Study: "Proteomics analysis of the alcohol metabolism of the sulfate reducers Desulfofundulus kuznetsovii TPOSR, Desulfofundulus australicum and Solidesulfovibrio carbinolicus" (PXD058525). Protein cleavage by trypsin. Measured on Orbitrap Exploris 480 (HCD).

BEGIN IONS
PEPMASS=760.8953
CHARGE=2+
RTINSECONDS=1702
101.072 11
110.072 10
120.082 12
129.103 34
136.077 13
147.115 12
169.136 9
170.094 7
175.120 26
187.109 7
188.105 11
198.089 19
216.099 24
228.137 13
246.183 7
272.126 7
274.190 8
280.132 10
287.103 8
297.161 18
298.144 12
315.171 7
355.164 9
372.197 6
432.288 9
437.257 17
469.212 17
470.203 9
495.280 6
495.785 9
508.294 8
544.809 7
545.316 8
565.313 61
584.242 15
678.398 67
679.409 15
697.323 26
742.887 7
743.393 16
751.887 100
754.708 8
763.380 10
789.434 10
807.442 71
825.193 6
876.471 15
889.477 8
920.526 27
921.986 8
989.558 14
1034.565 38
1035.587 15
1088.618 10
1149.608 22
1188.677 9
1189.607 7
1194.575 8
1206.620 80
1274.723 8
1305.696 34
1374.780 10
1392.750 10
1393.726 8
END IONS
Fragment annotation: 101.072 = a(1), 136.077 = Y immonium, 175.120 = y(1), 187.109 = int. SV, 188.105 = a(2), 198.089 = b(2)-H2O, 216.099 = b(2), 228.137 = int. NL, 272.126 = int. VGD, 274.190 = y(2), 287.103 = int. GDN, 297.161 = b(3)-H2O, 298.144 = b(3)-NH3, 315.171 = b(3), 355.164 = b(4)-NH3, 372.197 = b(4), 437.257 = y(3), 469.212 = b(5)-H2O, 508.294 = y(4), 565.313 = y(5), 584.242 = b(6)-NH3, 678.398 = y(6), 697.323 = b(7)-NH3, 751.887 = p-H2O^2, 789.434 = y(7)-H2O, 807.442 = y(7), 920.526 = y(8), 1034.565 = y(9), 1149.608 = y(10), 1189.607 = y(11)-NH3, 1206.620 = y(11), 1305.696 = y(12), 1392.750 = y(13)
Best candidate: QSVGDNLELGAYVR (near certain)
Mods: none
Calculated monoisotopic mass: 1519.7631 Da
Protein: ABC transporter ATP-binding protein (C3Y92_17515, A0A4P6HNV9)
Stretches of unproven order: none
Looks chimeric with: RYATVGDIIVVSVK (2+), giving 147.115 = y(1), 246.183 = y(2), 432.288 = y(4), 763.380 = b(7), 1088.618 = b(10), 1274.723 = b(12)